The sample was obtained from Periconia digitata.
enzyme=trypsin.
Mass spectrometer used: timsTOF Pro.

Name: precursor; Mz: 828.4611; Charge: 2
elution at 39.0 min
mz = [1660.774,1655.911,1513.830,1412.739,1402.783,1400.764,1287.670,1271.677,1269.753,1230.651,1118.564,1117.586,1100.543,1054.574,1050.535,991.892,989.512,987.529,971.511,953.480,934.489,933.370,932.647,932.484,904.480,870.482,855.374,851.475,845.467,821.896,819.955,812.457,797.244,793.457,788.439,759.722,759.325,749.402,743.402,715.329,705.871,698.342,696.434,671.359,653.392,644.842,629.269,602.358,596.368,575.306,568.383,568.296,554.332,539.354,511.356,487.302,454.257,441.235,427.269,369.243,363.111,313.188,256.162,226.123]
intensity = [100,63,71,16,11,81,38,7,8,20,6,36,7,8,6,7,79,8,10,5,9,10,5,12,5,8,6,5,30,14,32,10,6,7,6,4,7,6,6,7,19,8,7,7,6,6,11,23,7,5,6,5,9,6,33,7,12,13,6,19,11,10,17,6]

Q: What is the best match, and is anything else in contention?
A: AALLGIQGSGWGWLVK
Confidence: 0.99

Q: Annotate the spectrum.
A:
256.162  b3
369.243  b4
511.356  a6
539.354  b6
602.358  y5
788.439  y6
793.457  b9-H2O
819.955  precursor-NH3++
845.467  y7
851.475  b10-NH3
932.484  y8
971.511  y9-H2O
989.512  y9
1054.574  b11
1100.543  y10-NH3
1117.586  y10
1230.651  y11
1287.670  y12
1400.764  y13
1513.830  y14
1655.911  precursor